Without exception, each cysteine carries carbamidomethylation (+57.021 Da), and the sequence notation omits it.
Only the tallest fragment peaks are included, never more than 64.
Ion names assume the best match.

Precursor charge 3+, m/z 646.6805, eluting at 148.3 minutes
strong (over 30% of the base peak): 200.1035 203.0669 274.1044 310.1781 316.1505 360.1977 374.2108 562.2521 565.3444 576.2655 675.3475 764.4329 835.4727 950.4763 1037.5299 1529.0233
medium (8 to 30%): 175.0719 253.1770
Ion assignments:
mz,ion
310.1781,y2
565.3444,y5
764.4329,y7
835.4727,y8
1037.5299,y10
203.0669,b2
316.1505,b3
562.2521,b5
675.3475,b6
374.2108,y7-NH3(2+)
175.0719,a2
200.1035,int. AQ
274.1044,int. SDA
360.1977,int. LVM[+15.9949]
Proposed peptide: SDLVM[+15.9949]LLISDAAQAALYK
Chance of being right: 99%
Theoretical neutral mass: 1937.0180 Da; Mass error: +0.9 ppm; Intensity explained: 81%; Bond coverage: 9 of 17; Protein match: Ketol-acid reductoisomerase, chloroplastic (THAPSDRAFT_23228, B8C486); Position in protein: 143-160; Measured neutral mass: 1937.020 Da; Order not shown by the fragments: S1-D2, V4-M5, S9-D10, A12-Q13, A14-L16, Y17-K18

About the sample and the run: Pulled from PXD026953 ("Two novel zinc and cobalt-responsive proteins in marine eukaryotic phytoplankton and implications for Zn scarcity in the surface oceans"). Experimental condition: organism: Thalassiosira pseudonana; strain: CCMP1335; material: whole cells; treatment: cobalt added (no zinc); time: log phase; medium: EDTA-buffered trace metal seawater medium. The proteins underwent trypsin digestion. What were the spectra measured on? Q Exactive.